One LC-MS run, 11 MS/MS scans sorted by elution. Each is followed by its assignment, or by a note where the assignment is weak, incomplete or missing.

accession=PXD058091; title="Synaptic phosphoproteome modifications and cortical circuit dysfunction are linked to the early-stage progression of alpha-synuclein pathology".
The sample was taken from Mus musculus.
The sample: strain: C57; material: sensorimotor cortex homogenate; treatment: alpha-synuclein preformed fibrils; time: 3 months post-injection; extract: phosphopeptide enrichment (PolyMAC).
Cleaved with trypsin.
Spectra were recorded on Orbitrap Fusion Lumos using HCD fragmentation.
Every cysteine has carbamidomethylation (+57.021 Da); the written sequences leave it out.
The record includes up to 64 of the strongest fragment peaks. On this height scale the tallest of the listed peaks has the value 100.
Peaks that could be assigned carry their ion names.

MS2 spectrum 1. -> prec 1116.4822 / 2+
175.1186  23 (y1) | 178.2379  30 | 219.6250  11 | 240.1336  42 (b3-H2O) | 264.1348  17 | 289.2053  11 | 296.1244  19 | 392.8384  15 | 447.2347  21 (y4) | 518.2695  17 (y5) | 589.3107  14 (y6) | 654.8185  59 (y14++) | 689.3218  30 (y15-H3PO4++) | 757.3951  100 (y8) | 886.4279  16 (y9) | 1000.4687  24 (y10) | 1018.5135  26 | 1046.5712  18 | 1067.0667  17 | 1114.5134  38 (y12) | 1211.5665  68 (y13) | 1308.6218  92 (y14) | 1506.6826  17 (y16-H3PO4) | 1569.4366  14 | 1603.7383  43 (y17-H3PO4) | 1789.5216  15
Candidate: ASVASDPES[+79.9663]PPGGNEPAAASGQR
Conf.: 99%
Runners-up: none in contention
PTMs: phosphorylation on S9
Explained intensity: 76%
Bond coverage: 10 of 22

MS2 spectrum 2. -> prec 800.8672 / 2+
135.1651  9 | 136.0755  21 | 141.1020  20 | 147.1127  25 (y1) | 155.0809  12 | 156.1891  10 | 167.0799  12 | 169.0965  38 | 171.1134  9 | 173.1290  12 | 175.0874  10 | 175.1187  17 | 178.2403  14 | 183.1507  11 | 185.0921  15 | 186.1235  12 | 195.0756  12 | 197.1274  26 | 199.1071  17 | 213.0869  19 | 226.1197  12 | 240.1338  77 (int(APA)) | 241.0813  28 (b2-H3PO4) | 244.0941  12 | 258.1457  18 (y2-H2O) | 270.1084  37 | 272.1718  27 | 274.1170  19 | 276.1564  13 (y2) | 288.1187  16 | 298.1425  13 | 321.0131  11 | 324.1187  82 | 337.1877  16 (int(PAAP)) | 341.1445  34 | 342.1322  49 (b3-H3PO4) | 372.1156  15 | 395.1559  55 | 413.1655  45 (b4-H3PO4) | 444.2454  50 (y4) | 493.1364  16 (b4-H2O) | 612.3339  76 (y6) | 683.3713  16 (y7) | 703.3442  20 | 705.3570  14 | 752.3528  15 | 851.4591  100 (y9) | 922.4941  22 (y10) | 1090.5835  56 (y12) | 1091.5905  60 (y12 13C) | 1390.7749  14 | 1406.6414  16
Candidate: [+42.0106]-S[+79.9663]ETAPAAPAAPAPAEK
Conf.: 75%
Runners-up: [+42.0106]-SET[+79.9663]APAAPAAPAPAEK, 25%
The fragments leave the site open.

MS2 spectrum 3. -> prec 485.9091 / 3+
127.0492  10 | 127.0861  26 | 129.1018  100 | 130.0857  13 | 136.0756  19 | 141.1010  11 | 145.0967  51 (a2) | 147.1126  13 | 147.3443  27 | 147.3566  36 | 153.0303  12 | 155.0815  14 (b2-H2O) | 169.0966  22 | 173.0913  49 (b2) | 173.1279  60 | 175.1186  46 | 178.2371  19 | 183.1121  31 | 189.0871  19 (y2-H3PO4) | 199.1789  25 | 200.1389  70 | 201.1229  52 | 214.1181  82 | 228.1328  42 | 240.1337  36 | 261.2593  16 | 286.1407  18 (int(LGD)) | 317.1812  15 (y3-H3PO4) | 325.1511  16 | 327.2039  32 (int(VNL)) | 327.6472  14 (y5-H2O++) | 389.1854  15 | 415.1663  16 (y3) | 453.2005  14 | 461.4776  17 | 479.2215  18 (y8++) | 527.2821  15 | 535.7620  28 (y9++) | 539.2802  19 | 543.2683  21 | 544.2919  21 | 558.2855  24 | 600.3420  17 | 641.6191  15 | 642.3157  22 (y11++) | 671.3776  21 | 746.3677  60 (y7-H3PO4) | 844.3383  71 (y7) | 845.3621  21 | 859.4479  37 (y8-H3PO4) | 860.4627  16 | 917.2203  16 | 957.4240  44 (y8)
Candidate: ATVNLLGDEKKST[+79.9663]
Conf.: 65%
Runners-up: ATVNLLGDEKKS[+79.9663]T, 35%
The fragments leave the site open.

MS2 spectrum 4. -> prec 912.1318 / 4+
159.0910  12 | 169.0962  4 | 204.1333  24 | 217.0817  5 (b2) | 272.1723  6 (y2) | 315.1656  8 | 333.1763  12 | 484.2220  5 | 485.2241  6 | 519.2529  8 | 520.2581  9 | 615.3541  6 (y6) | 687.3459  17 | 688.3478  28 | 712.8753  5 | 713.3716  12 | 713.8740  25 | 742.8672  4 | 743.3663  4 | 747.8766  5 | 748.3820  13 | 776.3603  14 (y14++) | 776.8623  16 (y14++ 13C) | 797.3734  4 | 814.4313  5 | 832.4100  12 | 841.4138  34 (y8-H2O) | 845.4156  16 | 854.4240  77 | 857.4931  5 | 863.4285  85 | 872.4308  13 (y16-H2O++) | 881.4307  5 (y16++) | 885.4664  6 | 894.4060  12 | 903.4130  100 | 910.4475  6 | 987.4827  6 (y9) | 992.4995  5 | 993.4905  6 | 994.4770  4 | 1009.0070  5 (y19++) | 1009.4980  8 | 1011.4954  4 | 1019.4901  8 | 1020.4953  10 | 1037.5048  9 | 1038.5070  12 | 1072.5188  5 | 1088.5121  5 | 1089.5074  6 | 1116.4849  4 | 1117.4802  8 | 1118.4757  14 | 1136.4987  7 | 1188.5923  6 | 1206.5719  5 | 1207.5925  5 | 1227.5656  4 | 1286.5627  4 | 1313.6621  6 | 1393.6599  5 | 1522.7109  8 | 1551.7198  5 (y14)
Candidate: TDSFSNTASS[+79.9663]PDATS[+79.9663]PTGPLPSDQHQEDSGKAPR
Conf.: 10%
Runners-up: TDSFS[+79.9663]NTASSPDATS[+79.9663]PTGPLPSDQHQEDSGKAPR, 5%; TDS[+79.9663]FSNTASSPDATS[+79.9663]PTGPLPSDQHQEDSGKAPR, 5%; TDSFS[+79.9663]NTASS[+79.9663]PDATSPTGPLPSDQHQEDSGKAPR, 5%; other, 75%
The fragments leave the site open.

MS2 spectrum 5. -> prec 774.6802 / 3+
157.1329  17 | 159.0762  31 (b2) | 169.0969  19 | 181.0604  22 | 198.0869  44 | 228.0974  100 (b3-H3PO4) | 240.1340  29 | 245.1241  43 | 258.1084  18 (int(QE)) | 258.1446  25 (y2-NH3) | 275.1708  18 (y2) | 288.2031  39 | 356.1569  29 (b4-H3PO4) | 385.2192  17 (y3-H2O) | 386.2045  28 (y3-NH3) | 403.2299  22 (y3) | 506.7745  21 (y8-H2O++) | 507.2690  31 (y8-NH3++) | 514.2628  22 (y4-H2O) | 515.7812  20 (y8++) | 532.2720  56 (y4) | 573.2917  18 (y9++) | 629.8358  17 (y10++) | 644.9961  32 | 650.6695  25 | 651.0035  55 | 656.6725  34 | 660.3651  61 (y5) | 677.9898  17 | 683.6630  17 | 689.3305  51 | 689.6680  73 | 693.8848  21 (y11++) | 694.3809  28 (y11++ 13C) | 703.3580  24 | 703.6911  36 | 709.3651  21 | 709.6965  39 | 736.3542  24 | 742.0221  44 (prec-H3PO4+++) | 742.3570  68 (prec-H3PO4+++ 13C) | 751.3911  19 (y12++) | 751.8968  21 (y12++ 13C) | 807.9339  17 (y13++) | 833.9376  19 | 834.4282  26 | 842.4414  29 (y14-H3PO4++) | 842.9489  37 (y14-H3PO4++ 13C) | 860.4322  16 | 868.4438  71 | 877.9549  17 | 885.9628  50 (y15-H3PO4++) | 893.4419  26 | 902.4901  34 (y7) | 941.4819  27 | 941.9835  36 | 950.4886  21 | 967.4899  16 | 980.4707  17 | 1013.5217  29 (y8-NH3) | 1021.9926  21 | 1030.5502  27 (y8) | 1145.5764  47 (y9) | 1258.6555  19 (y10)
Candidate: SAS[+79.9663]QSS[+79.9663]LDKLDQELKEQQK
Conf.: 75%
Runners-up: SAS[+79.9663]QS[+79.9663]SLDKLDQELKEQQK, 15%; S[+79.9663]ASQSS[+79.9663]LDKLDQELKEQQK, 10%
The fragments leave the site open.

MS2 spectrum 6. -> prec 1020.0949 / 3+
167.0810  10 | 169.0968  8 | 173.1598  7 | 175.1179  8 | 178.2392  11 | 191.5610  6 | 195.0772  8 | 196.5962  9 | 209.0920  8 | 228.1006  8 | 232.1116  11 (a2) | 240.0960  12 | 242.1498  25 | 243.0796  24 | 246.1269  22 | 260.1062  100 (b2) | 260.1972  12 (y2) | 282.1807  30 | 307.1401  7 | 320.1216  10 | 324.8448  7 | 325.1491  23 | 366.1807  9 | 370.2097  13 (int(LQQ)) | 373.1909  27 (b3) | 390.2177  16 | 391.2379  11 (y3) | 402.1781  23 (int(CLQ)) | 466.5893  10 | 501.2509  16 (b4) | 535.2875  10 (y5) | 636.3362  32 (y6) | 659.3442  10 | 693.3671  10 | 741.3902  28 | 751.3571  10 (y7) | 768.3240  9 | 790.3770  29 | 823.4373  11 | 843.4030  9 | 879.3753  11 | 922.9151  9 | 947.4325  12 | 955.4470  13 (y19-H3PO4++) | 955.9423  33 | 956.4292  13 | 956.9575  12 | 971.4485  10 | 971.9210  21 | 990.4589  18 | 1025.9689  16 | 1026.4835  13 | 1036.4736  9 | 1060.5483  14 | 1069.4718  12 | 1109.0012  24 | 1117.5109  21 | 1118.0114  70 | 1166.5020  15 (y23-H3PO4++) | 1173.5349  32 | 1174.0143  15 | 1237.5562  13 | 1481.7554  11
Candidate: VCLQQPSAS[+79.9663]PQGGSSFES[+79.9663]RGSDTGSMLK
Conf.: 15%
Runners-up: VCLQQPSAS[+79.9663]PQGGSS[+79.9663]FESRGSDTGSMLK, 15%; VCLQQPSAS[+79.9663]PQGGS[+79.9663]SFESRGSDTGSMLK, 15%; VCLQQPSAS[+79.9663]PQGGSSFESRGS[+79.9663]DTGSMLK, 10%; other, 45%
The fragments leave the site open.

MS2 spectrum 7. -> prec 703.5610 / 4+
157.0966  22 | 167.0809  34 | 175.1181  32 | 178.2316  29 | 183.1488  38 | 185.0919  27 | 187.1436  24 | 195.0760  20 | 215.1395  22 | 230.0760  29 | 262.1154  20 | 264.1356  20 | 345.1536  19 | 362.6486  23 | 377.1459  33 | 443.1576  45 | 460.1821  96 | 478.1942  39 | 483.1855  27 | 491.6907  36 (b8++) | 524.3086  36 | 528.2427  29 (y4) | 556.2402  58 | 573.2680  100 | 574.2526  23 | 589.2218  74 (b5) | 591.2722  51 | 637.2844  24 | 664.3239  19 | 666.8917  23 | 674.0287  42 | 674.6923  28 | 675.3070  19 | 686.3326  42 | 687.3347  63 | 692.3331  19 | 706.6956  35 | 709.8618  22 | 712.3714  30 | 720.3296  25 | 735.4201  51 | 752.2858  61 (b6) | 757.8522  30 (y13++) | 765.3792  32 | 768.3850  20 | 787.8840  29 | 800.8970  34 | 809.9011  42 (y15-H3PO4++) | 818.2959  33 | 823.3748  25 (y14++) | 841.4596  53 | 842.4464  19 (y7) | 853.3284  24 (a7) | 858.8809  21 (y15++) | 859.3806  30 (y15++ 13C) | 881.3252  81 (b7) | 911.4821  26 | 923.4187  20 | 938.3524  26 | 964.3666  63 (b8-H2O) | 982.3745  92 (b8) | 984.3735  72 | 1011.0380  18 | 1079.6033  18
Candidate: SRDDDYETIAMSTMHTDVSKTS[+79.9663]LK
Conf.: 45%
Runners-up: SRDDDYETIAMSTMHTDVSKT[+79.9663]SLK, 25%; SRDDDYETIAMSTMHTDVS[+79.9663]KTSLK, 5%; other, 25%
The fragments leave the site open.

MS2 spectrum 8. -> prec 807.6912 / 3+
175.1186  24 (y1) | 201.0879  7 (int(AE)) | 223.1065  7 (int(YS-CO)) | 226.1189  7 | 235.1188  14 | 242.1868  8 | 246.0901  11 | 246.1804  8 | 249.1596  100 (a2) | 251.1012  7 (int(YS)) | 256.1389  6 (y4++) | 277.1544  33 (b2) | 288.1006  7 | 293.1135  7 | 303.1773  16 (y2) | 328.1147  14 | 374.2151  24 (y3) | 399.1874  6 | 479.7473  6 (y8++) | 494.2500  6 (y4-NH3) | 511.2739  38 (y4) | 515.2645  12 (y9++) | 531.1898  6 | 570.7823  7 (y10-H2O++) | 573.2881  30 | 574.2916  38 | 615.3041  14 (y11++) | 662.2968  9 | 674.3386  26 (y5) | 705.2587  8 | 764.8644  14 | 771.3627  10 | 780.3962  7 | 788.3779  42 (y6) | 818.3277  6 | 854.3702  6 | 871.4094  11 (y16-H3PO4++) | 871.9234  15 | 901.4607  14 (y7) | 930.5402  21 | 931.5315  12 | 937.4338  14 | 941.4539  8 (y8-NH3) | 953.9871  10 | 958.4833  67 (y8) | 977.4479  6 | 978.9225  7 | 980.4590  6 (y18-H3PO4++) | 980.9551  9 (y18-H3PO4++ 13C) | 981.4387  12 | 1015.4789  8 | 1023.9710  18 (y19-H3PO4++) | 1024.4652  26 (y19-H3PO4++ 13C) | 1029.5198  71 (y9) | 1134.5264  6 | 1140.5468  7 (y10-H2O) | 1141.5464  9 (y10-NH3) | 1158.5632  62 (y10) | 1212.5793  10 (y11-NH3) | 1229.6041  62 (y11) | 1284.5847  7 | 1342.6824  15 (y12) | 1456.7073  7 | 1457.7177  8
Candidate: LYSSMS[+79.9663]DTNLAEAGLNYHAQR
Conf.: 70%
Runners-up: LYSS[+79.9663]MSDTNLAEAGLNYHAQR, 15%; LYSSMSDT[+79.9663]NLAEAGLNYHAQR, 10%
The fragments leave the site open.

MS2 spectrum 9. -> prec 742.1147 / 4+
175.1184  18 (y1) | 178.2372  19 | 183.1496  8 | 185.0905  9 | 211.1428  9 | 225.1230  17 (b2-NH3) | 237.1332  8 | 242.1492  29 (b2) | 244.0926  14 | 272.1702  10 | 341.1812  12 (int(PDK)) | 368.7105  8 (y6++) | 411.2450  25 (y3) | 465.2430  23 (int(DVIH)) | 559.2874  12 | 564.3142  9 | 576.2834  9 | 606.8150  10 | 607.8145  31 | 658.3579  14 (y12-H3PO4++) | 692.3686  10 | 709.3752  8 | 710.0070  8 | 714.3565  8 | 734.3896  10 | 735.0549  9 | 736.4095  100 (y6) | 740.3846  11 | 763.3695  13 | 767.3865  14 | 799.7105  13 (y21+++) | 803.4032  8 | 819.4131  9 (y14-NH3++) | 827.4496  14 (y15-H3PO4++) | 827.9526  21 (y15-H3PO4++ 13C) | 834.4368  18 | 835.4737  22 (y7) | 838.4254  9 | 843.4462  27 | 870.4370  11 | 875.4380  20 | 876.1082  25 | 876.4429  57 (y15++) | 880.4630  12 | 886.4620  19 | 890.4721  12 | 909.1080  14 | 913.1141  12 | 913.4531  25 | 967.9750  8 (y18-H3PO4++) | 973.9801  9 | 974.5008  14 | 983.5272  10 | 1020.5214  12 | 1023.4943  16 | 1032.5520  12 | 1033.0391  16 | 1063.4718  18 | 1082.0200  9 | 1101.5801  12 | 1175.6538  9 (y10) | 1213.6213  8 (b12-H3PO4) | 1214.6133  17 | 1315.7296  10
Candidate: LQDVIHVQGGS[+79.9663]PLQAS[+79.9663]PDKVPLDVHR
Conf.: 90%
Runners-up: none in contention
PTMs: phosphorylation on S11 and phosphorylation on S16
Explained intensity: 40%
Bond coverage: 8 of 25
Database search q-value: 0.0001

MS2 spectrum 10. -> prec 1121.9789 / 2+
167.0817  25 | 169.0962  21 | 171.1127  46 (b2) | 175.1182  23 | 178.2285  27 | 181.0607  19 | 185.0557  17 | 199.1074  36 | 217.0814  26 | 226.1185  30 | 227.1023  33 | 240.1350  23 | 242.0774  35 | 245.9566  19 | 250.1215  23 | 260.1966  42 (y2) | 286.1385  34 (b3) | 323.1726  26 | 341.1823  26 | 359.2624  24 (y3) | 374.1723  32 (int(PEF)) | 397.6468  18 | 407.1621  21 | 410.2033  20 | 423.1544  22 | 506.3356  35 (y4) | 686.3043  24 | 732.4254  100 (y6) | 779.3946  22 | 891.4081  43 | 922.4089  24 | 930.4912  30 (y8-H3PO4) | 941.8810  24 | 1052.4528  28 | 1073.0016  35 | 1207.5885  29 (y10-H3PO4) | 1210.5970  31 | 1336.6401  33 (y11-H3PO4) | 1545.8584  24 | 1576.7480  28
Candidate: AVDSGYDTENYES[+79.9663]PEFVLK
Conf.: 99%
Runners-up: none in contention
PTMs: phosphorylation on S13
Explained intensity: 34%
Bond coverage: 6 of 18

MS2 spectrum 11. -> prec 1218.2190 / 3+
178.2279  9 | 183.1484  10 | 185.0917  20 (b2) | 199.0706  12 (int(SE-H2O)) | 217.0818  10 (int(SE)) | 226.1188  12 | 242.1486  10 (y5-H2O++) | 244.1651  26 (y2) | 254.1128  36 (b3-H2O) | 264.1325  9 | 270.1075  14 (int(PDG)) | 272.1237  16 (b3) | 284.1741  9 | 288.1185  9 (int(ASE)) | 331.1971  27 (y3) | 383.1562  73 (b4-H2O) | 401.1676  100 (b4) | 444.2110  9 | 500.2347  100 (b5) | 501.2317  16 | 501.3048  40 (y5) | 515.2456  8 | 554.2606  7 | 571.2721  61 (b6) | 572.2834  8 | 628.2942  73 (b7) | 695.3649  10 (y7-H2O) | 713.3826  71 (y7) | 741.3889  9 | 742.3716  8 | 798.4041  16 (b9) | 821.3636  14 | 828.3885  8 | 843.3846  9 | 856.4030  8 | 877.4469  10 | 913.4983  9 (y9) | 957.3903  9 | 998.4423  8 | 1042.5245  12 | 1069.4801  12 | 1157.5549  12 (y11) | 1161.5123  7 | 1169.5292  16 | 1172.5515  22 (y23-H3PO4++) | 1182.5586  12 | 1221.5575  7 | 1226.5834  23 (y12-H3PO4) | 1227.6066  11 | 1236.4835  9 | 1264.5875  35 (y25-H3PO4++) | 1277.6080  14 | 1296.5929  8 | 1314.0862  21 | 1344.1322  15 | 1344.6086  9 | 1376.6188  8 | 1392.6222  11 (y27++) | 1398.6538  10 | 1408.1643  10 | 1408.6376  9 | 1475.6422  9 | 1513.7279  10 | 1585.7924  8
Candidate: [+42.0106]-AASEVAGLGAGTPSPSESSALCASKS[+79.9663]DESLPDGLSPK
Conf.: 65%
Runners-up: [+42.0106]-AASEVAGLGAGTPSPSESSALCAS[+79.9663]KSDESLPDGLSPK, 15%; [+42.0106]-AASEVAGLGAGTPSPSESS[+79.9663]ALCASKSDESLPDGLSPK, 5%; [+42.0106]-AASEVAGLGAGTPSPS[+79.9663]ESSALCASKSDESLPDGLSPK, 5%
The fragments leave the site open.